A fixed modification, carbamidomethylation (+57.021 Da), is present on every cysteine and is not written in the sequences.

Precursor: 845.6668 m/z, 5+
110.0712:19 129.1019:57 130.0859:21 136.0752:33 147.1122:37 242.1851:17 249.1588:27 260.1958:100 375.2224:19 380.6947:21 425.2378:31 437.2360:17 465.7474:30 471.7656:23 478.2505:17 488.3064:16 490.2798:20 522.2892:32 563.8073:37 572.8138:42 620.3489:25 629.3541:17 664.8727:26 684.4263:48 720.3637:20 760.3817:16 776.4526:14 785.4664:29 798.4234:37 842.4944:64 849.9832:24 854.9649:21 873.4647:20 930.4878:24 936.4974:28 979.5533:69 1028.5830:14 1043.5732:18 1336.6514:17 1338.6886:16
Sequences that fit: {"SPHRPNAIGLTLAKLEKVEGGAIYLSGIDMIHGTPVLDIK": "99%"}
Calculated monoisotopic mass: 4223.3140 Da; Precursor mass error: -3.9 ppm; Matched intensity: 90%; Bonds covered: 20 of 39; Protein match: tRNA (adenine(37)-N6)-methyltransferase (TRMO, Q9BU70); Location: 118-157; Organism: Homo sapiens; Order not fixed by the main ion series: S1-R4, P5-A7, K14-E16, K17-I23, S26-I31, P35-V36
Peak labels: 110.07 imm(H) | 129.10 y1-H2O | 130.09 y1-NH3 | 136.08 imm(Y) | 147.11 y1 | 242.19 y2-H2O | 260.20 y2 | 375.22 y3 | 380.69 b7²⁺ | 425.24 internal PVLD | 437.24 b8²⁺ | 465.75 b9²⁺ | 478.25 b4 | 488.31 y4 | 490.28 y9²⁺ | 522.29 b10²⁺ | 563.81 b11-H2O²⁺ | 572.81 b11²⁺ | 620.35 b12-H2O²⁺ | 629.35 b12²⁺ | 664.87 b13²⁺ | 684.43 y6 | 760.38 b7 | 776.45 b15-H2O²⁺ | 785.47 y7 | 798.42 y15²⁺ | 842.49 y8 | 849.98 b16²⁺ | 854.96 y16²⁺ | 873.46 b8 | 930.49 b9 | 936.50 y17²⁺ | 979.55 y9 | 1043.57 b10

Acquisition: Source species: Homo sapiens. Peptides were produced with trypsin as the protease. The peptide ions were fragmented by HCD.